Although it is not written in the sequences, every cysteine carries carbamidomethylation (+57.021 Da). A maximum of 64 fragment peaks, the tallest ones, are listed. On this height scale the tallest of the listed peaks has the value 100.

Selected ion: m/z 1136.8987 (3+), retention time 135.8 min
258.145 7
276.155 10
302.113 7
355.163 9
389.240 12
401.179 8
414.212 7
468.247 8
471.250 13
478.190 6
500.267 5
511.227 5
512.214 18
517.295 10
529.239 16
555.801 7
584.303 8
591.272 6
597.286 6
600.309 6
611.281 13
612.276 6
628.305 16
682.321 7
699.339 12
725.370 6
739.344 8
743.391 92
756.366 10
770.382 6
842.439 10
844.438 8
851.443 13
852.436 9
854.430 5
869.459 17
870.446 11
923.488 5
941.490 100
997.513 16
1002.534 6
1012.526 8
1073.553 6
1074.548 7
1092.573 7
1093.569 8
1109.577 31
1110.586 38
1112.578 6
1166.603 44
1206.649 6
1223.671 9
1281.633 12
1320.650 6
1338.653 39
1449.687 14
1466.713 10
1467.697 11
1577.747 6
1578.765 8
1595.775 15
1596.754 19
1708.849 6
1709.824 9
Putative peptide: QVWDVAGLQLLDTNFLEQGDGPAPTPEQLEK 0.99
PTMs: none; Precursor neutral mass: 3407.674 Da; Order taken from the database: Q1-W3, D12-F15, P26-E27, E30-K31
Annotated peaks:
258.145	y2-H2O
276.155	y2
302.113	int WD
355.163	int PEQ
389.240	y3
401.179	int VWD
414.212	b3
468.247	int PEQL
471.250	y8++
478.190	int DTNF
500.267	y4-NH3
511.227	b4-H2O
512.214	b4-NH3
517.295	y4
529.239	b4
597.286	int PEQLE
600.309	a5
611.281	b5-NH3
628.305	b5
682.321	b6-NH3
699.339	b6
725.370	y6-H2O
739.344	b7-NH3
743.391	y6
756.366	b7
844.438	y7
851.443	b8-H2O
852.436	b8-NH3
869.459	b8
923.488	y8-H2O
941.490	y8
997.513	b9
1012.526	y9
1092.573	b10-H2O
1093.569	b10-NH3
1109.577	y10
1110.586	b10
1166.603	y11
1206.649	b11-NH3
1223.671	b11
1281.633	y12
1320.650	y13-H2O
1338.653	y13
1449.687	y14-NH3
1466.713	y14
1577.747	y15-H2O
1595.775	y15
1708.849	y16

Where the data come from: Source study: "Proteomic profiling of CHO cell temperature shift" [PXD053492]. Derived from Cricetulus griseus. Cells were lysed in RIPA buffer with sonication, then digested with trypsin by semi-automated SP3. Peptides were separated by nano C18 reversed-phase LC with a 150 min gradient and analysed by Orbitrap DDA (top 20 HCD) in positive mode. Experimental condition: strain: CHO-K1 (monoclonal antibody producing); material: cells; medium: SFM-II; treatment: 37 °C (no shift). The peptides come from proteins digested with trypsin. Recorded with HCD fragmentation (instrument: Orbitrap Eclipse).